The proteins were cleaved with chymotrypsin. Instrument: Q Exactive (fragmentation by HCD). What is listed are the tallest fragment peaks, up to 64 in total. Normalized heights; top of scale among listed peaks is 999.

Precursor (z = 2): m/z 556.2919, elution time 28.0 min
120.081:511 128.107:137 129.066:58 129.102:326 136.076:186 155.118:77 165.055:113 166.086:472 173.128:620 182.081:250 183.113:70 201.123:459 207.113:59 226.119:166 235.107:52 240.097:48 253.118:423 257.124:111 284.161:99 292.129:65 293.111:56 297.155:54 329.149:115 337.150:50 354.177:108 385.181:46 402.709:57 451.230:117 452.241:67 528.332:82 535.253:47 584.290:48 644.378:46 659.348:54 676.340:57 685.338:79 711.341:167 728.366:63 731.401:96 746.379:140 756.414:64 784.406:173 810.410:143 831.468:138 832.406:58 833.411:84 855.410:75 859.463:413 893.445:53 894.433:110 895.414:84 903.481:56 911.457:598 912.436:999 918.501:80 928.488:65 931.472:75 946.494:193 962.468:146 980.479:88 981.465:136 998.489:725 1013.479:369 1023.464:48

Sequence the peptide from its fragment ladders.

Since the precursor at m/z 556.2919 has charge 2+, its neutral mass is 1110.569 Da.

y-ion series, C-terminus onward, starting at 19.018 (water plus a proton):
y1 166.086: +147.068 = F
y2 253.118: +87.032 = S
y? 711.341: +458.223 = an unresolved gap
y? 810.410: +99.069 = V
y? 911.457: +101.047 = T
y? 998.489: +87.032 = S
From the last y ion to the whole peptide (MH+): 113.09 = L/I

b ions read from the N-terminal end; the starting point is a proton (1.007):
b2 201.123: +200.116 = a gap (could be L/I + S, or T + V, in either order)
b? 644.378: +443.255 = an unresolved gap
b? 731.401: +87.023 = S
b? 859.463: +128.062 = Q
b? 946.494: +87.031 = S
From: last b ion; to: whole peptide (MH+ - H2O); difference: 147.07 = F

Between the cleavages of b 644.378 and y 711.341, by the precursor mass: 243.14 = a gap (could be D + K, or R + S, in either order)

These steps get as far as LSTV[243.14]SQSF, leaving the gaps open. Each L may be isoleucine.

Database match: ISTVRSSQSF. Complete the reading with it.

RS accounts for the 243.14 gap (calc. 243.133).
Calculated mass 1110.567 Da; observed 1110.569 Da.

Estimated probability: 0.99
Annotated peaks: y1+ at 166.086; y2+ at 253.118; y6+ at 711.341; y7+ at 810.410; y8+ at 911.457; y9+ at 998.489; b2+ at 201.123; b6+ at 644.378; b7+ at 731.401; b8+ at 859.463; b9+ at 946.494; y2-H2O+ at 235.107; y8-H2O+ at 893.445; y8-NH3+ at 894.433; y9-H2O+ at 980.479; y9-NH3+ at 981.465; b2-H2O+ at 183.113; b3-H2O+ at 284.161; b9-H2O+ at 928.488; a2+ at 173.128; a8+ at 831.468; a9+ at 918.501; immonium F at 120.081